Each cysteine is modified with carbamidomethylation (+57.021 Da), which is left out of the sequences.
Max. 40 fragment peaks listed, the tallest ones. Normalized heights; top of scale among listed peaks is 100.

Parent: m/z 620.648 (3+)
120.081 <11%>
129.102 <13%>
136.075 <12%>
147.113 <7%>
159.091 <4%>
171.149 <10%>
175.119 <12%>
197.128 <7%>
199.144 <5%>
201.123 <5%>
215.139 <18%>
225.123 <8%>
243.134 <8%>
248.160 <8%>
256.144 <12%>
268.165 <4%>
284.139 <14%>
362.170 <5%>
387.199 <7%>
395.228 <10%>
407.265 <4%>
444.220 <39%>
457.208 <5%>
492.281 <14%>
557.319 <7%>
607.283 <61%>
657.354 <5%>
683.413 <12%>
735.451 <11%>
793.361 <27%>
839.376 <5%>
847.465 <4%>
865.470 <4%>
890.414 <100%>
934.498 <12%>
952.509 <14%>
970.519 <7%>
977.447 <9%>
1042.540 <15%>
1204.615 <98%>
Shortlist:
1. (+42.01)-TVAKPVASSSPWYGPDR: fairly high, 85%
2. something unlisted: very low, 15%
PTMs: acetylation on the N-terminus
Formula: C84H126N22O26
Theoretical neutral mass: 1858.9214 Da
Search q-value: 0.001
Neutral mass: 1858.922 Da
Explained peaks: 136.075 = imm. Y, 159.091 = imm. W, 175.119 = y1, 197.128 = PV internal, 215.139 = a2, 225.123 = b2-H2O, 243.134 = b2, 256.144 = PW-CO internal, 268.165 = PVA internal, 284.139 = PW internal, 387.199 = y3, 444.220 = y4, 607.283 = y5, 793.361 = y6, 865.470 = b9-H2O, 890.414 = y7, 952.509 = b10-H2O, 970.519 = b10, 977.447 = y8

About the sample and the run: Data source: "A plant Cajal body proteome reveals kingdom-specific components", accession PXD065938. In terms of species, the sample is from Nicotiana benthamiana. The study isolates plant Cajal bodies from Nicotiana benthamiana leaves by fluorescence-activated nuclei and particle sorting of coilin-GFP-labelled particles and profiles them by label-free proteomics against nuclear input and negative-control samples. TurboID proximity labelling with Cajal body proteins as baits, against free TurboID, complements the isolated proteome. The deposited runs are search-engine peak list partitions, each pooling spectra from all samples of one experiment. Conditions of this sample: material: leaf nuclear fractions and isolated Cajal bodies; extract: fluorescence-activated sorted nuclei and particles, crosslink reversed; method: label-free, Orbitrap Exploris 480, top20 HCD; pooled peak list. The proteins were cleaved with trypsin. These are deconvoluted peaks, so an ion of higher charge, the precursor included, can appear at its 1+ m/z.